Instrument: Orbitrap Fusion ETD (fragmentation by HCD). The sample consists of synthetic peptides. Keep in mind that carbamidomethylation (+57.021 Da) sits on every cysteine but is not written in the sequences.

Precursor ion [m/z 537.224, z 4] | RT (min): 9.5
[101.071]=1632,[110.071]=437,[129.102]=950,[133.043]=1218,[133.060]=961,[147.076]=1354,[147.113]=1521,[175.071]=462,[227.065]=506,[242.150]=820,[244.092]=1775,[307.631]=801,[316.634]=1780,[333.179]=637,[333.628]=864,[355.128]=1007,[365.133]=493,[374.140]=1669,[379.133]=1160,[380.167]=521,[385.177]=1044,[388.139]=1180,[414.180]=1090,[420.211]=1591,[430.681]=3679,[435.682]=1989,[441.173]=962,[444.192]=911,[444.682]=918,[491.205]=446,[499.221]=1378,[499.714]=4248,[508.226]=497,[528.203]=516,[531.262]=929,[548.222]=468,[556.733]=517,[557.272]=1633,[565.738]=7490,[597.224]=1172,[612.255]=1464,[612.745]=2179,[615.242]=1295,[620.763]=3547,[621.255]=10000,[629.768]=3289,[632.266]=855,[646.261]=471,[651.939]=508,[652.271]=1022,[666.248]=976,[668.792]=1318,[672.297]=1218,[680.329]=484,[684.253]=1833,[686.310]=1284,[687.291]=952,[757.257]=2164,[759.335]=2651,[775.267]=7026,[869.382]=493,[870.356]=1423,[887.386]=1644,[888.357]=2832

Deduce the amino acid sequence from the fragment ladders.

Precursor m/z 537.224 at 4+ works out to 2144.867 Da neutral mass.

y series | from C-terminus | start H2O + H+ (19.018):
y1 147.113: +128.095 = K
y(n) 333.179: +186.066 = a gap consistent with W, or A + D, or E + G
y(n) 420.211: +87.032 = S
y(n) 557.272: +137.061 = H
y(n) 672.297: +115.025 = D
y(n) 759.335: +87.038 = S
y(n) 887.386: +128.051 = Q
Delta mass, final y ion to intact peptide (MH+): 1258.49 = a gap, not read here

b series, reading in from the N-terminus, initial value a proton (1.007):
b2 175.071: +174.064 = maybe S + S
b4 441.173: +266.102 = a gap consistent with E + H
b5 528.203: +87.030 = S
b6 615.242: +87.039 = S
b7 775.267: +160.025 = C(+57.02)
b8 888.357: +113.090 = L/I

Between the cleavages of b 888.357 and y 887.386, by the precursor mass: 371.14 = a gap, not read here

The steps fix [174.064 Da][266.102 Da]SSCL[371.14 Da]QSDHS[186.066 Da]K, where a mass stands for residues that they leave open. L = Leu or Ile.

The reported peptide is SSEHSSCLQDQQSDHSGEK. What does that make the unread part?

Gap 174.064 -> SS (174.064)
Gap 266.102 -> EH (266.102)
Gap 371.14 -> QDQ (371.144)
Gap 186.066 -> GE (186.064)
The whole peptide comes to 2144.867 Da, against 2144.867 measured.

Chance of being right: 99%
Annotated peaks: 147.113 is y1 | 333.179 is y3 | 420.211 is y4 | 557.272 is y5 | 672.297 is y6 | 759.335 is y7 | 380.167 is y7(2+) | 887.386 is y8 | 444.192 is y8(2+) | 508.226 is y9(2+) | 565.738 is y10(2+) | 629.768 is y11(2+) | 686.310 is y12(2+) | 175.071 is b2 | 441.173 is b4 | 528.203 is b5 | 615.242 is b6 | 775.267 is b7 | 388.139 is b7(2+) | 888.357 is b8 | 444.682 is b8(2+) | 129.102 is y1-H2O | 869.382 is y8-H2O | 499.221 is y9-H2O(2+) | 556.733 is y10-H2O(2+) | 620.763 is y11-H2O(2+) | 597.224 is b6-H2O | 757.257 is b7-H2O | 379.133 is b7-H2O(2+) | 870.356 is b8-H2O | 435.682 is b8-H2O(2+) | 499.714 is b9-H2O(2+) | 621.255 is b11-H2O(2+) | 147.076 is a2 | 242.150 is LQ internal | 244.092 is QD internal | 101.071 is Q immonium | 110.071 is H immonium | 133.043 is C(cam) immonium